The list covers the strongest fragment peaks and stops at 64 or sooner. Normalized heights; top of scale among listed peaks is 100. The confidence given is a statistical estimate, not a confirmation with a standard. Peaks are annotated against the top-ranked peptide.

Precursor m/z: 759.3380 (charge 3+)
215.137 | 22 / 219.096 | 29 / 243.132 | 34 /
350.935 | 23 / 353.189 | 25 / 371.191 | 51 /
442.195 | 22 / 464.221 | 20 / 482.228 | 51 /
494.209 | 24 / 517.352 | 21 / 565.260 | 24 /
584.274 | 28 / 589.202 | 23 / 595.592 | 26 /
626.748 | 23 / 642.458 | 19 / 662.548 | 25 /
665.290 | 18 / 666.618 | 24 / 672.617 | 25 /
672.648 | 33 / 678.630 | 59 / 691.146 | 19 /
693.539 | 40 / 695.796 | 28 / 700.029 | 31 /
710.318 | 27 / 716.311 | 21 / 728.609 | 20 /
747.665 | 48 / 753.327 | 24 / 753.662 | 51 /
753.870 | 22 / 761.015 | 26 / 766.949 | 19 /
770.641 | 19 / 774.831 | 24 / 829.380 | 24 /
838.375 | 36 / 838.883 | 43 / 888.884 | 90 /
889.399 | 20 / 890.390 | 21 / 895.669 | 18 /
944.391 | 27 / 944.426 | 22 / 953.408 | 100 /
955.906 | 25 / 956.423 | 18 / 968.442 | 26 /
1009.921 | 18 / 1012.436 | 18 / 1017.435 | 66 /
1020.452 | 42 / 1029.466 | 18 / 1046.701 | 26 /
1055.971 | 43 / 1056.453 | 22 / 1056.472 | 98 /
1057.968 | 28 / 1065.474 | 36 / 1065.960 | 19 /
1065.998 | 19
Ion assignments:
215.14 → a2
219.10 → y2
243.13 → b2
371.19 → b3
482.23 → b4-H2O
494.21 → y8-H2O^2+
678.63 → y16^3+
753.33 → p-H2O^3+
753.66 → p-NH3^3+
838.38 → y13^2+
838.88 → y13^2+ 13C
888.88 → y14^2+
944.39 → y15-H2O^2+
953.41 → y15^2+
956.42 → b15-NH3^2+
968.44 → b8-H2O
1017.44 → y16^2+
1020.45 → b16-H2O^2+
1029.47 → b16^2+
1055.97 → b17-H2O^2+
1056.45 → b17-NH3^2+
1056.47 → b17-H2O^2+ 13C
1065.47 → y17-NH3^2+
Candidate: ELQETQQERENEREEEAE
Confidence in the match: 0.90
Runners-up: -
PTMs: none
Chemical formula: C89H142N28O42
Calculated monoisotopic mass: 2274.9836 Da
Explained intensity: 51%
Cleavages seen: 5 of 17
Protein: Neurosecretory protein VGF (Vgf, Q0VGU4)
Protein positions: 353-370
Residues the ladder does not order: E1-L2, Q6-E16, A17-E18

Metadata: Species of origin: Mus musculus. No protease step here; the peptides were measured undigested. Data were collected on timsTOF HT.